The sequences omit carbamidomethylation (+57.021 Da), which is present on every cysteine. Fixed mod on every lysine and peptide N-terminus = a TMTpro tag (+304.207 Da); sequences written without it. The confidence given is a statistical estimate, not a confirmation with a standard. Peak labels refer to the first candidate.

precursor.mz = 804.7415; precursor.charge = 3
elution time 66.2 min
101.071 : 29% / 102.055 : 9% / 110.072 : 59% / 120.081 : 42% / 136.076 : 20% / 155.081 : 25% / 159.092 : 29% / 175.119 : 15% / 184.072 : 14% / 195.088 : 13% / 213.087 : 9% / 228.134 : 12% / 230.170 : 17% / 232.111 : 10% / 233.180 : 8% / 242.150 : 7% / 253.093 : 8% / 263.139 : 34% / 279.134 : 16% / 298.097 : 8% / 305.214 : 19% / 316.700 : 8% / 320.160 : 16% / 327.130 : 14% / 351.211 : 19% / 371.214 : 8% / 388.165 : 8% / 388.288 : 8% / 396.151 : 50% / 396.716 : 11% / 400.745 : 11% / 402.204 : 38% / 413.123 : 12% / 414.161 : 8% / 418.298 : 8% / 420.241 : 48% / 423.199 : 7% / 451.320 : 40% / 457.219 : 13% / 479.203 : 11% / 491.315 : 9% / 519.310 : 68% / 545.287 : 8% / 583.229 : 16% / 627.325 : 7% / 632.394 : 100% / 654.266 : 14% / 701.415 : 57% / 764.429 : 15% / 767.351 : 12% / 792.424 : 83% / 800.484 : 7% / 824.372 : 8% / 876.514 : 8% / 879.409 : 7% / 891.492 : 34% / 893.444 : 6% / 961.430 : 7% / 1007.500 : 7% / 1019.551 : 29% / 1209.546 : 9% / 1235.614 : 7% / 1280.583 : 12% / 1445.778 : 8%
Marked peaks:
263.139	y2
320.160	y3
457.219	y4
627.325	y6
879.409	y8
1209.546	y11
1280.583	y12
420.241	b1
519.310	b2
632.394	b3
792.424	b4
891.492	b5
1019.551	b6
893.444	b13++
491.315	a2
764.429	a4
155.081	int(GP)
195.088	int(GH)
228.134	int(VQ)
242.150	int(QI)
253.093	int(HD)
298.097	int(CH)
388.165	int(CVQ)
413.123	int(CHD)
423.199	int(HDLG)
101.071	imm(Q)
110.072	imm(H)
120.081	imm(F)
305.214	intact tag
Peptide call: DVLCVQIAGLCHDLGHGPF (99%)
PTMs: only the fixed ones; Molecular formula: C100[13C]7H167N27[15N]2O30S2; Calculated monoisotopic mass: 2411.2051 Da; Bond coverage: 13 of 18; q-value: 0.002; Termini: one end was not made by the enzyme

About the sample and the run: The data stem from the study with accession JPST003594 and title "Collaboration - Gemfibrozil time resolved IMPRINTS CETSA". Source species: Homo sapiens. Time-resolved IMPRINTS-CETSA (thermal shift proteomics) study of PC3 prostate cancer cells treated with 1 mM gemfibrozil, to find proteins whose thermal stability changes over time after treatment. DMSO control and four treatment times (30 min, 2 h, 6 h, 12 h) in three biological replicates were TMT16-multiplexed per heating temperature and fractionated before LC-MS. The sample: strain: PC3; fraction: 12. Enzyme: trypsin. Tandem mass spectra were obtained on Q Exactive by means of HCD fragmentation.